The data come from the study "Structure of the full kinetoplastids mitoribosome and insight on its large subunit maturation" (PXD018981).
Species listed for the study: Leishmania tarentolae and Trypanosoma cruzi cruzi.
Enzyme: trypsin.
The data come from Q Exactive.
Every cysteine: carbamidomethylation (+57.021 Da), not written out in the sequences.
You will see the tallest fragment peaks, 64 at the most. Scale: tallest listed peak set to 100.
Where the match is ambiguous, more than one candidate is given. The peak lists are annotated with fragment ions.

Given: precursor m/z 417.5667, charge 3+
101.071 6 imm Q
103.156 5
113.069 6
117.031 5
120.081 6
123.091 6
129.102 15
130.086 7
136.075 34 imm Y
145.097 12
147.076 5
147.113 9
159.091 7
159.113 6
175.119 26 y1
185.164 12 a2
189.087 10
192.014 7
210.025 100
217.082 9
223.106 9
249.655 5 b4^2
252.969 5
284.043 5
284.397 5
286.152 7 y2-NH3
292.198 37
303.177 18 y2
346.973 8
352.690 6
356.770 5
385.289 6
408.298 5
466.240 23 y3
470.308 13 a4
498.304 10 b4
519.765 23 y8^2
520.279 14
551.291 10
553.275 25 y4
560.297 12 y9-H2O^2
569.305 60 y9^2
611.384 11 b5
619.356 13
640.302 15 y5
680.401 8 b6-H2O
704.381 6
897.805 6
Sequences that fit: {"IVRELSSYQR": "99%"}
Chemical formula: C54H91N17O17; Cleavages seen: 8 of 9; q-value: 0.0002; Measured neutral mass: 1249.678 Da